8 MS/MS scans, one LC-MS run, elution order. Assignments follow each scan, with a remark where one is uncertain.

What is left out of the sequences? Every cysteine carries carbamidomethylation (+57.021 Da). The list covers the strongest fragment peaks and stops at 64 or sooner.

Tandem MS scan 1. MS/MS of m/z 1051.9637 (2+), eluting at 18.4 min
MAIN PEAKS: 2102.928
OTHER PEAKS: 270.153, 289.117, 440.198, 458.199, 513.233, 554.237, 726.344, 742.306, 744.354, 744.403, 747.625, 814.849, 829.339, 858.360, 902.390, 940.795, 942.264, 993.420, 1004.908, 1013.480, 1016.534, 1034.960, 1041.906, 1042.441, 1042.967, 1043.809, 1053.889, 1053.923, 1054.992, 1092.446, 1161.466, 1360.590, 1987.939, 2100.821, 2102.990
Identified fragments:
742.306: y6
829.339: y7
1161.466: y11
814.849: y16 2+
858.360: y17 2+
744.354: b8
1013.480: b11
726.344: b8-H2O
Ranked matches:
1) SNVSSPATPTASSSSSTT[Phospho]PTR (60%)
2) SNVSSPATPTASSSSSTTPT[Phospho]R (20%)
3) SNVSSPATPTASSSSS[Phospho]TTPTR (5%)
Too few site-determining ions to place the modification firmly.
From protein: TP53-binding protein 1 (TP53BP1, Q12888)
Position in protein: 1631-1651
Protein's organism: Homo sapiens
Precursor neutral mass: 2101.913 Da

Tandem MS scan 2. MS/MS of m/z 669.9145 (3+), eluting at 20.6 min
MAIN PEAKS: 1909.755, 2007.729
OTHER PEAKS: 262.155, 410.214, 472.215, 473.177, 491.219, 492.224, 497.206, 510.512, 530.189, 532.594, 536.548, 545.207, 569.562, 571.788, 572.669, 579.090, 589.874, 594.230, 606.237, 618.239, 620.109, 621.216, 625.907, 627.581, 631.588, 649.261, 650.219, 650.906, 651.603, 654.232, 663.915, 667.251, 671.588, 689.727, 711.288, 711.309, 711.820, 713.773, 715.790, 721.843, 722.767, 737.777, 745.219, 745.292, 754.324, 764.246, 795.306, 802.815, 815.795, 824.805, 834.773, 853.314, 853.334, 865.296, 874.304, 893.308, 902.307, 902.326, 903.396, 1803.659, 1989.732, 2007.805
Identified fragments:
262.155: y2
491.219: y4
472.215: y8 2+
1803.659: y14
902.326: y14 2+
650.906: y15 3+
745.292: y12-H3PO4 2+
802.815: y13-H3PO4 2+
853.334: y14-H3PO4 2+
893.308: y14-H2O 2+
824.805: b14-H3PO4 2+
865.296: b14-NH3 2+
663.915: precursor-H2O 3+
2007.729: precursor
Ranked matches:
1) GFTDS[Phospho]PHY[Phospho]SDHLNDSR (80%)
2) GFTDS[Phospho]PHYS[Phospho]DHLNDSR (5%)
Too few site-determining ions to place the modification firmly.
From protein: Transcription factor 12 (TCF12, Q99081)
Position in protein: 75-90
Protein's organism: Homo sapiens
Precursor neutral mass: 2006.722 Da

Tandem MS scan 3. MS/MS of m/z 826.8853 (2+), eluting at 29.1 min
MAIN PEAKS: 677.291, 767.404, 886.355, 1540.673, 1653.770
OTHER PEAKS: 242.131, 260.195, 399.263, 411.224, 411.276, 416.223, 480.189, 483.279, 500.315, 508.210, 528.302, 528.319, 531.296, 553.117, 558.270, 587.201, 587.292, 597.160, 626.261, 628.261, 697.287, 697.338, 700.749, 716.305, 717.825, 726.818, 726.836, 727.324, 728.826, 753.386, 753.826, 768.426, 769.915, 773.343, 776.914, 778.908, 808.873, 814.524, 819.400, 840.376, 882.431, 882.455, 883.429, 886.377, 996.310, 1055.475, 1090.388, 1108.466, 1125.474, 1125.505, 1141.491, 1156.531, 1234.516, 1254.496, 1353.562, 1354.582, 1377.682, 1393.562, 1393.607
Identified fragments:
260.195: y2
767.404: y7
882.431: y8
1125.474: y9
1254.496: y10
1353.562: y11
677.291: y11 2+
726.818: y12 2+
399.263: b4
528.302: b5
886.355: b7
1141.491: b10
1393.562: b12
697.287: b12 2+
753.826: b13 2+
717.825: y12-H2O 2+
508.210: int(PGTHD)
727.324: y12 2+ M+1
883.429: y8 M+1
Ranked matches:
1) LSVVEY[Phospho]DPGTHDLK (99%)
Calculated mass: 1651.7495 Da
Error: +4.0 ppm
Bonds covered: 9 of 13
From protein: Cleavage and polyadenylation specificity factor subunit 1 (CPSF1, Q10570)
Position in protein: 103-116
Protein's organism: Homo sapiens
Precursor neutral mass: 1651.756 Da

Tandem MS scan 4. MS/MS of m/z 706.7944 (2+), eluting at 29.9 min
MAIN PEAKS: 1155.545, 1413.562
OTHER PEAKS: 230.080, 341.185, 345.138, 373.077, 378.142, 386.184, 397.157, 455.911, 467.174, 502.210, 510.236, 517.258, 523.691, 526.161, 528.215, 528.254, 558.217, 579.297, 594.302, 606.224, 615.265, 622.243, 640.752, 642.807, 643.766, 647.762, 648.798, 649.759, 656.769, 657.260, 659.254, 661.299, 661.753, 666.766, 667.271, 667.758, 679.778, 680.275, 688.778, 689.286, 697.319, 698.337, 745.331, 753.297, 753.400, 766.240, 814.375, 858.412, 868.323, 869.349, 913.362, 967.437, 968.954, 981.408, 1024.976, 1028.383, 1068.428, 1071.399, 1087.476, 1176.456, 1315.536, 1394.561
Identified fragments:
606.224: y4
753.297: y5
868.323: y6
981.408: y7
1068.428: y8
345.138: b4
Ranked matches:
1) ADGTSLDFSTY[Phospho]R (90%)
Calculated mass: 1411.5657 Da
Error: +6.1 ppm
Bonds covered: 5 of 11
From protein: Outer kinetochore KNL1 complex subunit KNL1 (KNL1, Q8NG31)
Position in protein: 1856-1867
Protein's organism: Homo sapiens
Precursor neutral mass: 1411.574 Da

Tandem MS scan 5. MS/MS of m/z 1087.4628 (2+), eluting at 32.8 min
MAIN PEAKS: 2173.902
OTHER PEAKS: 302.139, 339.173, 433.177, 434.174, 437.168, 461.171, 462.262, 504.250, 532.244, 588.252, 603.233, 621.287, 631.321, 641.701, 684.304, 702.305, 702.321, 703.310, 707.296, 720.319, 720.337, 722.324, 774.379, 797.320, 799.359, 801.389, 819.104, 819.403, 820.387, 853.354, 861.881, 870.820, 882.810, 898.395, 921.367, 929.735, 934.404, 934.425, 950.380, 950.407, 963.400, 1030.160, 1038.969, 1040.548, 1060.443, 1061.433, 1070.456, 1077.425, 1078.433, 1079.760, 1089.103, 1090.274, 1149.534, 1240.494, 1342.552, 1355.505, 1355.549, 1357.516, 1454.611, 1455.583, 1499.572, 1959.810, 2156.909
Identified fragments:
462.262: y4
1077.425: y8
1240.494: y9
1355.505: y10
1454.611: y11
1959.810: y16
302.139: b3
433.177: b4
532.244: b5
720.319: b7
819.403: b8
934.425: b9
702.305: b7-H2O
801.389: b8-H2O
504.250: a5
1078.433: precursor-H2O 2+
2173.902: precursor
Ranked matches:
1) VDSMVSTVDYEDY[Phospho]QSVTR (75%)
2) VDSMVSTVDY[Phospho]EDYQSVTR (20%)
Too few site-determining ions to place the modification firmly.
From protein: Serine/threonine-protein kinase ATR (ATR, Q13535)
Position in protein: 1614-1631
Protein's organism: Homo sapiens
Precursor neutral mass: 2172.911 Da

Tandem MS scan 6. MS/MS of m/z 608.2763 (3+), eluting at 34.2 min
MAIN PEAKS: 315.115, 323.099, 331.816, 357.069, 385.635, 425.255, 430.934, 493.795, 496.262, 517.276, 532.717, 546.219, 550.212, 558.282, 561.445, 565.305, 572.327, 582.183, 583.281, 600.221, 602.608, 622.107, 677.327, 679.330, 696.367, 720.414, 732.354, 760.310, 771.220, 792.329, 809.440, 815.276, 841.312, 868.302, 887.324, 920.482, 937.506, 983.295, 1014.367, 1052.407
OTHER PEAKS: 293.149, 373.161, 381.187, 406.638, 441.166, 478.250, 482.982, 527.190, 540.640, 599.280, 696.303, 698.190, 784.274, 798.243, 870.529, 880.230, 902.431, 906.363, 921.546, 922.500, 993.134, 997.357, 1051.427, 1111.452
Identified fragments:
583.281: y5
696.367: y6
809.440: y7
937.506: y8
815.276: b6
1014.367: b8
381.187: y3-H2O
679.330: y6-NH3
920.482: y8-NH3
496.262: y9-NH3 2+
732.354: y13-NH3 2+
798.243: b6-NH3
868.302: b7-H2O
Ranked matches:
1) VY[Phospho]WDNGAQIISPHDK (90%)
Calculated mass: 1821.8087 Da
Error: -0.9 ppm
Bonds covered: 5 of 14
From protein: Phosphopentomutase (PGM2, Q96G03)
Position in protein: 176-190
Protein's organism: Homo sapiens
Precursor neutral mass: 1821.807 Da

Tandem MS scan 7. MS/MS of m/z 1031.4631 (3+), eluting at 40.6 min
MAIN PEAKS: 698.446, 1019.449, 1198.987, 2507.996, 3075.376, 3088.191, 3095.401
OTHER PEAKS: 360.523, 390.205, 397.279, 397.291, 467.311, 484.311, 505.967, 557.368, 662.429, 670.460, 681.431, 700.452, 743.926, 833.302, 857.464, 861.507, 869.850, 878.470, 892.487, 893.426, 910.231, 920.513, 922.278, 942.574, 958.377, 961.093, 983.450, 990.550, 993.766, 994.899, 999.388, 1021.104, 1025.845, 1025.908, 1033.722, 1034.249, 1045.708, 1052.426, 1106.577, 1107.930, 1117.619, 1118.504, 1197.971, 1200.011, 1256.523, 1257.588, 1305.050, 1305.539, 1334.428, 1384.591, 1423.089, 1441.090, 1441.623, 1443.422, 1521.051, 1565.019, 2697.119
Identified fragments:
1197.971: y20 2+
2507.996: y21
1305.050: y22 2+
993.766: y26 3+
397.279: b4
484.311: b5
698.446: b7
861.507: b8
990.550: b9
1107.930: y19-NH3 2+
Ranked matches:
1) LVIASTLYEDGTLDDGEY[Phospho]NPTDDRPSR (45%)
2) LVIASTLYEDGTLDDGEYNPTDDRPS[Phospho]R (10%)
Too few site-determining ions to place the modification firmly.
Precursor neutral mass: 3091.367 Da

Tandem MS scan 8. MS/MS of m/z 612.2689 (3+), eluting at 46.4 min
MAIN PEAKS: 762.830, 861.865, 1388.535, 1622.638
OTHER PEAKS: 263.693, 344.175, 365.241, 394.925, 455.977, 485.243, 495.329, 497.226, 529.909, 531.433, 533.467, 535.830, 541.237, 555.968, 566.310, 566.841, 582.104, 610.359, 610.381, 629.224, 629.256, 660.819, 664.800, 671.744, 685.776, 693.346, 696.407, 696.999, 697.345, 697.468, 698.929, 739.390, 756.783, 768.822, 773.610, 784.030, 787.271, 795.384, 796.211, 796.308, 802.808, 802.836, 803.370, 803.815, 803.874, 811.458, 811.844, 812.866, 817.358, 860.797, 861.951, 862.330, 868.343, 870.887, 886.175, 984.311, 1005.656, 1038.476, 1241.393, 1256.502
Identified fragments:
495.329: y4
610.359: y5
739.390: y6
1388.535: y11
1622.638: y13
1038.476: y9-H3PO4
685.776: y11-H2O 2+
762.830: y13-H3PO4 2+
802.808: y13-H2O 2+
566.310: b5-H2O
803.370: b14-H3PO4 2+
Ranked matches:
1) LVSFHDDS[Phospho]DEDLLHI (60%)
2) LVS[Phospho]FHDDSDEDLLHI (40%)
Too few site-determining ions to place the modification firmly.
From protein: Cation-independent mannose-6-phosphate receptor (IGF2R, P11717)
Position in protein: 2477-2491
Protein's organism: Homo sapiens
Precursor neutral mass: 1833.785 Da

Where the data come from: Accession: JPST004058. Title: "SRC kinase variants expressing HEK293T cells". Species of origin: Homo sapiens. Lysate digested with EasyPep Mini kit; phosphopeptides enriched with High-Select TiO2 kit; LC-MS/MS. Recorded for this sample: strain: HEK293T; material: cell lysate; extract: TiO2 phosphopeptide enrichment. The peptides come from proteins digested with trypsin.